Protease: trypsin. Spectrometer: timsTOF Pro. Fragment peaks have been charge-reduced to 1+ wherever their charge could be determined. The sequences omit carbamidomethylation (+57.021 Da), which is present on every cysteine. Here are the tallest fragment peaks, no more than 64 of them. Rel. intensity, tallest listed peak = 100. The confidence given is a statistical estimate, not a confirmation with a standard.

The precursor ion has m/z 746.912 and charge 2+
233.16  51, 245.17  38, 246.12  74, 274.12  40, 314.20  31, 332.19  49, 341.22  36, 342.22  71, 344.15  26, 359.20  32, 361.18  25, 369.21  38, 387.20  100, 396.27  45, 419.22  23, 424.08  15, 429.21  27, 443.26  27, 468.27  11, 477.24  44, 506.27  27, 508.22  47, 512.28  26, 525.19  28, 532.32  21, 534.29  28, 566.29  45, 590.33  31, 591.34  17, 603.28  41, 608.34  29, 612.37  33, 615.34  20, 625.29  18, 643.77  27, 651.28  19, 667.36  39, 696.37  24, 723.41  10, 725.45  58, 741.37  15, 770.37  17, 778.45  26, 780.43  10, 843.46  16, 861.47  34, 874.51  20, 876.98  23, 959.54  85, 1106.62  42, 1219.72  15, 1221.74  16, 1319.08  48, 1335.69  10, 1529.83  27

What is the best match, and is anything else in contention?
1) CLLFSFLAVTPPK [very strong, 99%]

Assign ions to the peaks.
- y(3), 341.22
- y(6), 612.37
- y(7), 725.45
- y(9), 959.54
- y(10), 1106.62
- y(11), 1219.72
- b(2), 274.12
- b(3), 387.20
- b(5)-18, 603.28
- a(2), 246.12
- FLA internal, 332.19
- AVTP internal, 369.21
- SFLA internal, 419.22

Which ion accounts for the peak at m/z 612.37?
That peak, m/z 612.37, is y(6): the last 6 residues (AVTPPK), charge 1+.

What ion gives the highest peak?
m/z 387.20 is due to b(3), that is, the first 3 residues (CLL), charge 1+.